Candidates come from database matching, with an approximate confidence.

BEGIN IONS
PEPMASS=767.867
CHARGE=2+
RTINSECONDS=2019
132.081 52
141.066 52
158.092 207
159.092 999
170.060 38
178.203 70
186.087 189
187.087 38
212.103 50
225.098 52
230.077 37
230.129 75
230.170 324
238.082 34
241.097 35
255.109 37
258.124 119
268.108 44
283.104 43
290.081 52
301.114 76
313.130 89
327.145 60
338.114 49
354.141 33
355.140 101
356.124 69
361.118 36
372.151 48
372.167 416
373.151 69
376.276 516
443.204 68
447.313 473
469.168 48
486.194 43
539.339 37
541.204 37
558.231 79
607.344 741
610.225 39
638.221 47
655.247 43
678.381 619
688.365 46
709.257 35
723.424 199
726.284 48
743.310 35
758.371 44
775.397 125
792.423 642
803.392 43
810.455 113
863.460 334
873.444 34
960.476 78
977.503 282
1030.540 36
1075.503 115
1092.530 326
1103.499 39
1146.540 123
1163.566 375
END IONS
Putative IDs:
1) NAWADNANAC(cam)AK(tmt) (0.99)
Modifications: carbamidomethylation on C10 and a TMT 6/10/11-plex tag on K12 | Elemental formula: C61[13C]4H100N19[15N]O21S | Explained intensity: 82% | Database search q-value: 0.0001 | Protein match: Phosphatidylinositol-3-phosphatase SAC1 (Sacm1l, Q9EP69) | Protein's organism: Mus musculus | Order taken from the database: N1-A2
Fragment assignments:
y1 376.276
y2 447.313
y3 607.344
y4 678.381
y5 792.423
y6 863.460
y7 977.503
y8 1092.530
y9 1163.566
b2 186.087
b3 372.167
b4 443.204
b5 558.231
b7 743.310
y5-NH3 775.397
y7-NH3 960.476
y8-NH3 1075.503
y9-NH3 1146.540
b3-NH3 355.140
b5-NH3 541.204
b6-NH3 655.247
b7-NH3 726.284
a2 158.092
int(DN) 230.077
int(AW-CO) 230.129
int(AW) 258.124
int(ADN) 301.114
int(ADNA) 372.151
int(WAD) 373.151
Imm-W 159.092
intact tag 230.170

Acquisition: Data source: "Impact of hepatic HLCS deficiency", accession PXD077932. organism=Mus musculus. Experimental condition: run type: fraction series; material: liver; genotype: Hlcs floxed; time: 24 h fasted; tmt mix: eGFP-injected control and iCre-injected Hlcs liver knockout; fraction: 9. For digestion, trypsin was used. How were the spectra acquired? On Orbitrap Fusion Lumos, using HCD.